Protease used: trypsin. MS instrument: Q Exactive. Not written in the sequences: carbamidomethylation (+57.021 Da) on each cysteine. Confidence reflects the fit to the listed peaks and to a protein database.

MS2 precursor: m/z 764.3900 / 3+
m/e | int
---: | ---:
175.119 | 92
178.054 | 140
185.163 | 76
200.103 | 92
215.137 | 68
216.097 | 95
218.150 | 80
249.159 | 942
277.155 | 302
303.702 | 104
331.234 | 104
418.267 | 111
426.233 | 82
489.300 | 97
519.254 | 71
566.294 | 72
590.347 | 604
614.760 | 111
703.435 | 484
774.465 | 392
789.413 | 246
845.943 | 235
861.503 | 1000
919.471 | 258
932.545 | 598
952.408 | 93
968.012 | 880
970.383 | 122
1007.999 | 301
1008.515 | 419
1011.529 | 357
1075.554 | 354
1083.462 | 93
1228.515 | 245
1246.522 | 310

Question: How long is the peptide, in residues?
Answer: 23 residues.

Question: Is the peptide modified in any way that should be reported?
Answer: The answer is no.

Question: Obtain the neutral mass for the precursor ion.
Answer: The value is 2290.148 Da, the product of (m/z − 1.00728) and 3.

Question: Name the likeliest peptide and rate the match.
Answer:
1. YLTENTHGGGDTLASAITASLAK: 0.99

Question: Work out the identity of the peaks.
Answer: internal LT at 215.14, internal NT at 216.10, y2 at 218.15, a2 at 249.16, b2 at 277.16, y3 at 331.23, y4 at 418.27, y5 at 489.30, y6 at 590.35, b12-H2O++ at 614.76, y7 at 703.44, y8 at 774.47, y9 at 861.50, y10 at 932.55, y21++ at 1008.00, b12-H2O at 1228.52, b12 at 1246.52